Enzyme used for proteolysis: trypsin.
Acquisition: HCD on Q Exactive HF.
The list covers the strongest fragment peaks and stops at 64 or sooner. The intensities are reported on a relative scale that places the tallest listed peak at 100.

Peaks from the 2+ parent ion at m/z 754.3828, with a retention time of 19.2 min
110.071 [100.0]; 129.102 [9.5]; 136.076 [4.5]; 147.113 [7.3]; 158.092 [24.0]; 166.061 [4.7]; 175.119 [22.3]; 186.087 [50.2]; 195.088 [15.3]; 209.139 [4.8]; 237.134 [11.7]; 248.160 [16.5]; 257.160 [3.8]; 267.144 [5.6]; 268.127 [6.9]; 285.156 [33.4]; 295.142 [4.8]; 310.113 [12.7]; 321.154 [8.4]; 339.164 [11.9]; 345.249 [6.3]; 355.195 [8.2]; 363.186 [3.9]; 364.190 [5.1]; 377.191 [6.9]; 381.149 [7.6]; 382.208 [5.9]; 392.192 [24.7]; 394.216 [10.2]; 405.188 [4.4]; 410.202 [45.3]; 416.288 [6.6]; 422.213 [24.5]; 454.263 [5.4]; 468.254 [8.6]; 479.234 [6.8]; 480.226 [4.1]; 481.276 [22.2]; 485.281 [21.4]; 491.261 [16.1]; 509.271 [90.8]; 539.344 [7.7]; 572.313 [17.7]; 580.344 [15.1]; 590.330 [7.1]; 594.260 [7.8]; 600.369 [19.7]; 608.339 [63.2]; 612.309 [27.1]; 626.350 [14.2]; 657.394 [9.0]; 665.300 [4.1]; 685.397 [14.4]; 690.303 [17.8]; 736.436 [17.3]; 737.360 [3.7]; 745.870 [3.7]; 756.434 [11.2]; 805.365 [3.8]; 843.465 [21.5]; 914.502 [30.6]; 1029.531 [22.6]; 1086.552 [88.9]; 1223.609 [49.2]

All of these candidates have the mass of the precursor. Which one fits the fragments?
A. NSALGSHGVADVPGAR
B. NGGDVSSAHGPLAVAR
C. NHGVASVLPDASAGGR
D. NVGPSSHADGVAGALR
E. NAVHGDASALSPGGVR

E; NAVHGDASALSPGGVR. How many b and y ions does each candidate match? 1 for A, 1 for B, 4 for C, 1 for D and 17 for E.

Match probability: 99%
Assigned peaks: 110.071 imm H, 1086.552 y12, 186.087 b2, 1223.609 y13, 285.156 b3, 914.502 y10, 612.309 y13²⁺, 422.213 b4, 158.092 a2, 1029.531 y11, 175.119 y1, 843.465 y9, 485.281 y5, 572.313 y6, 195.088 int HG, 685.397 y7, 310.113 int HGD, 237.134 int VH, 756.434 y8, 394.216 a4, 468.254 y5-NH3, 355.195 int LSPG, 594.260 b6, 381.149 int HGDA, 268.127 b3-NH3, 479.234 b5, 267.144 b3-H2O, 209.139 int VH-CO, 405.188 b4-NH3, 665.300 b7, 257.160 a3, 745.870 precursor-NH3²⁺